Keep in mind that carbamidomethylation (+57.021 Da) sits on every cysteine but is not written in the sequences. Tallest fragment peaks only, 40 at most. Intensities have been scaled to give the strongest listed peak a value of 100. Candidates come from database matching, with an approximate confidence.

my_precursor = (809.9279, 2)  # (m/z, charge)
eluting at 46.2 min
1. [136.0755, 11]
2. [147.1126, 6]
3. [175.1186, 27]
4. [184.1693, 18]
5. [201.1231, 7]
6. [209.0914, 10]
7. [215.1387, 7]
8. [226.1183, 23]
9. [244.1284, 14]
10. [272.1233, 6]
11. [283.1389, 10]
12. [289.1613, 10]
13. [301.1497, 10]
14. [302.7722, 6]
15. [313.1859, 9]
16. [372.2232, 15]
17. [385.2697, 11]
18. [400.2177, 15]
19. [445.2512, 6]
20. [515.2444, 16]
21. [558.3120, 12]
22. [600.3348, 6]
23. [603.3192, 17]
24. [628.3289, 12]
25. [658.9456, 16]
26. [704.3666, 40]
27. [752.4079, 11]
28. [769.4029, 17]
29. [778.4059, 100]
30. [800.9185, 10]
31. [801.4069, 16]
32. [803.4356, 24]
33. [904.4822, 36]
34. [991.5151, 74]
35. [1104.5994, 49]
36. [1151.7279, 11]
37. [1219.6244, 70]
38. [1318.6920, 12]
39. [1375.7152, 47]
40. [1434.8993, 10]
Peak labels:
m/z 175.1186: y(1) +R
m/z 289.1613: y(3) +GG
m/z 445.2512: y(5) +GV
m/z 603.3192: y(7) +GT
m/z 704.3666: y(8) +T
m/z 803.4356: y(9) +V
m/z 904.4822: y(10) +T
m/z 991.5151: y(11) +S
m/z 1104.5994: y(12) +L
m/z 1219.6244: y(13) +D
m/z 1318.6920: y(14) +V
m/z 1375.7152: y(15) +G
m/z 752.4079: y(16)^2 +K
m/z 244.1284: b(2) +DK
m/z 301.1497: b(3) +G
m/z 400.2177: b(4) +V
m/z 515.2444: b(5) +D
m/z 628.3289: b(6) +L
m/z 226.1183: b(2)-H2O
m/z 283.1389: b(3)-H2O
m/z 372.2232: a(4)
m/z 600.3348: a(6)
m/z 800.9185: p-H2O^2
m/z 801.4069: p-NH3^2
m/z 201.1231: int(LS)
m/z 272.1233: int(GVD)
Candidates:
  DKGVDLSTVTGTGVGGR [0.99]
Mods: none
Theoretical neutral mass: 1617.8322 Da
Precursor mass error: +5.6 ppm
Share of listed intensity explained: 70%
Measured neutral mass: 1617.841 Da
Order not fixed by the main ion series: G11-T12, G13-V14

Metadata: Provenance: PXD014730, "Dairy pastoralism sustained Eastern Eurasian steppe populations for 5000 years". Experimental condition: organism: Homo sapiens (ancient); material: dental calculus; extract: demineralized, SP3 protein extraction. The proteins underwent trypsin digestion. The mass spectrometer was Q Exactive.